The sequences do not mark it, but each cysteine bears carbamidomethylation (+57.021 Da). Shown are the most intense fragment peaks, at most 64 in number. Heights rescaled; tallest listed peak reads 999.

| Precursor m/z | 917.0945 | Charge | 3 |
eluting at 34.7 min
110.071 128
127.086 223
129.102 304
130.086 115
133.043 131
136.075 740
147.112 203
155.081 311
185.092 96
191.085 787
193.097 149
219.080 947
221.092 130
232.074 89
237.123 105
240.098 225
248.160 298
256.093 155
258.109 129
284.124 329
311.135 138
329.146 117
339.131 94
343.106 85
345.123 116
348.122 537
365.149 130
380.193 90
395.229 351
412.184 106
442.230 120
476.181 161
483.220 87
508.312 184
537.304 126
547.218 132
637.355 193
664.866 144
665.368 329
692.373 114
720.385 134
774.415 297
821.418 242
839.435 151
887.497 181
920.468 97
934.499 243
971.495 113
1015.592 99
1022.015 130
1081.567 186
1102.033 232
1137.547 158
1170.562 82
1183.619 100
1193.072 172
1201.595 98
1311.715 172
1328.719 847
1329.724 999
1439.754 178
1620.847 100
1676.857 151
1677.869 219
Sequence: M(ox)AEQACTTYGYEPSEKLHEIFTK (confidence 85%); or anything else (confidence 15%)
Intensity explained: 77%
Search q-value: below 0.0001
Protein's organism: Prevotella intermedia
Neutral mass: 2748.262 Da
Order not shown by the fragments: M1-A2, T8-Y9, G10-E12, P13-E15
Fragment ions: {"110.071": "immonium H", "129.102": "y1-H2O", "130.086": "y1-NH3", "133.043": "immonium C(cam)", "136.075": "immonium Y", "147.112": "y1", "155.081": "b2-CH4SO", "185.092": "internal-PS", "191.085": "a2", "193.097": "internal-YG-CO", "219.080": "b2", "221.092": "internal-YG", "232.074": "internal-AC", "240.098": "internal-EQ-H2O", "248.160": "y2", "258.109": "internal-EQ", "284.124": "b3-CH4SO", "311.135": "internal-AEQ-H2O", "329.146": "internal-AEQ", "348.122": "b3", "380.193": "internal-LHE", "395.229": "y3", "412.184": "b4-CH4SO", "442.230": "internal-PSEK", "476.181": "b4", "483.220": "b5-CH4SO", "508.312": "y4", "547.218": "b5", "637.355": "y5", "664.866": "y11²⁺", "692.373": "internal-PSEKLH", "720.385": "y12-H2O²⁺", "774.415": "y6", "839.435": "y14²⁺", "887.497": "y7", "971.495": "y16²⁺", "1015.592": "y8", "1022.015": "y17²⁺", "1102.033": "y18²⁺", "1137.547": "y19²⁺", "1328.719": "y11", "1329.724": "y11 13C", "1439.754": "y12-H2O"}

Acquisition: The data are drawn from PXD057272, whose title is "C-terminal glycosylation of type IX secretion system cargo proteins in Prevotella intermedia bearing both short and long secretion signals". Sample from Prevotella intermedia ATCC 25611 = DSM 20706. The study characterises C-terminal glycosylation and signal cleavage of type IX secretion system cargo proteins in Prevotella intermedia, which carry short or long C-terminal signal domains. Membrane and outer membrane vesicle fractions were partially deglycosylated, separated by SDS-PAGE into gel segments and analysed by LC-MS/MS; culture fluid proteins below 10 kDa were analysed to locate cleavage sites. Anaerobic culture 24 h; membrane, vesicle and culture fluid fractions; partial TFMS deglycosylation; SDS-PAGE into 12 gel segments, in-gel trypsin digestion; nanoLC-MS/MS on Orbitrap Fusion Lumos with FAIMS (-25/-45 V), HCD and targeted CID. Sample details: strain: ATCC 25611; medium: brain-heart infusion and tryptic soy broth with hemin, vitamin K and cysteine; time: 24 h growth. Digestion enzyme: trypsin. The instrument used was Orbitrap Fusion Lumos.